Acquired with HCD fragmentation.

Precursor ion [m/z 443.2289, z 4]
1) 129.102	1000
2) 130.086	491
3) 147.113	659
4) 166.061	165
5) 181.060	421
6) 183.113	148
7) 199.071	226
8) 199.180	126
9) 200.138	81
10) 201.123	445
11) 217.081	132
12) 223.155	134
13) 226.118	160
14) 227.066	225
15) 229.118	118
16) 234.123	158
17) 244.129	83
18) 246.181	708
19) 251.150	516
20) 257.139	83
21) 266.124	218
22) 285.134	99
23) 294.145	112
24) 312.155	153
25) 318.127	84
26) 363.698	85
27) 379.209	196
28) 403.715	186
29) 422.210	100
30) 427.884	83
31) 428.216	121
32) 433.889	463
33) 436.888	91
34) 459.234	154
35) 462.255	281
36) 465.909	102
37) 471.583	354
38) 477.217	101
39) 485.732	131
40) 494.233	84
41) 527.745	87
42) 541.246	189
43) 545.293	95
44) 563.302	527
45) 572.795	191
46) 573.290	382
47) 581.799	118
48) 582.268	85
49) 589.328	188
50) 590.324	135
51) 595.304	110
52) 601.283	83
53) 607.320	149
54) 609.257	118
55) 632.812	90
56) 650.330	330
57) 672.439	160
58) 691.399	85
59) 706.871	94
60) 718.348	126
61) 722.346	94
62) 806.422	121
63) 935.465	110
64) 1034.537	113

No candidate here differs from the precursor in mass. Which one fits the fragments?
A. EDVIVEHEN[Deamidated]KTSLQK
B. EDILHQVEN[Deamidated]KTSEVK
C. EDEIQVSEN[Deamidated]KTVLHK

Answer: B

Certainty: very strong
Ions assigned: 147.113 y1, 246.181 y2, 462.255 y4, 563.302 y5, 691.399 y6, 806.422 y7, 403.715 y7^2+, 935.465 y8, 1034.537 y9, 581.799 y10^2+, 650.330 y11^2+, 433.889 y11^3+, 706.871 y12^2+, 471.583 y12^3+, 436.888 b11^3+, 129.102 y1-H2O, 130.086 y1-NH3, 545.293 y5-H2O, 459.234 y8-H2O^2+, 572.795 y10-H2O^2+, 573.290 y10-NH3^2+, 227.066 b2-H2O, 718.348 b6-H2O, 217.081 a2, 201.123 internal DI-CO, 223.155 internal LH-CO, 229.118 internal DI, 244.129 internal N[Deamidated]K, 251.150 internal LH, 266.124 internal HQ, 318.127 internal TSE, 379.209 internal LHQ, 494.233 internal HQVE